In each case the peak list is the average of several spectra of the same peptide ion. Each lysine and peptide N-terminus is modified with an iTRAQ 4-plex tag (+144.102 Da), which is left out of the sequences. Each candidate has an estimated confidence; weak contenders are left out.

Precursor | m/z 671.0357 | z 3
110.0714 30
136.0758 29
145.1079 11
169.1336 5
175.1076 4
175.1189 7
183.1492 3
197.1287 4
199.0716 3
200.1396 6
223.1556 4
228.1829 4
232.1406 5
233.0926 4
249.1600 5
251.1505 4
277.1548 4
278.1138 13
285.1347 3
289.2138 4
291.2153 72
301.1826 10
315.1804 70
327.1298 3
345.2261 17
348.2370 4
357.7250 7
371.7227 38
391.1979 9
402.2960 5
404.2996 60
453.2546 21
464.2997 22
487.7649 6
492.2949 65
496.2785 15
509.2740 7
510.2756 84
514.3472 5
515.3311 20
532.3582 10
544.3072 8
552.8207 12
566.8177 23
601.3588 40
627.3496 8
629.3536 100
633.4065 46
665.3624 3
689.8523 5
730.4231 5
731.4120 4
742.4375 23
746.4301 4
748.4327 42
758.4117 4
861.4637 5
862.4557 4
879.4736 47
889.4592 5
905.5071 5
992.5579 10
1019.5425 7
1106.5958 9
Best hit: SLFHIYNIMDTQLK 99%
Theoretical neutral mass: 2010.0852 Da
Intensity explained: 87%
Bond coverage: 13 of 13
Residues the ladder does not order: none
Labelled peaks:
b4 629.3536
b7^2 510.2756
y1 291.2153
b4^2 315.1804
b3 492.2949
y2 404.2996
y6 879.4736
y4 633.4065
y5 748.4327
a4 601.3588
b5^2 371.7227
imm(H) 110.0714
imm(Y) 136.0758
b8^2 566.8177
b5 742.4375
a3 464.2997
b6^2 453.2546
y3-NH3 515.3311
b2 345.2261
internal-YN 278.1138
intact tag 145.1079
y7 992.5579
y3 532.3582
internal-IYN 391.1979
y8 1106.5958
b7 1019.5425
y3-H2O 514.3472
y5-H2O 730.4231
b6 905.5071
y6-H2O 861.4637
internal-IY-CO 249.1600
b10^2 689.8523
b1 232.1406
internal-HI 251.1505
y5-NH3 731.4120
y6-H2O M+1 862.4557
internal-HI-CO 223.1556
internal-IY 277.1548
internal-FH 285.1347
prec-NH3^3 665.3624

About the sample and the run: This one is from Plasmodium falciparum. Peptide fragmentation: HCD.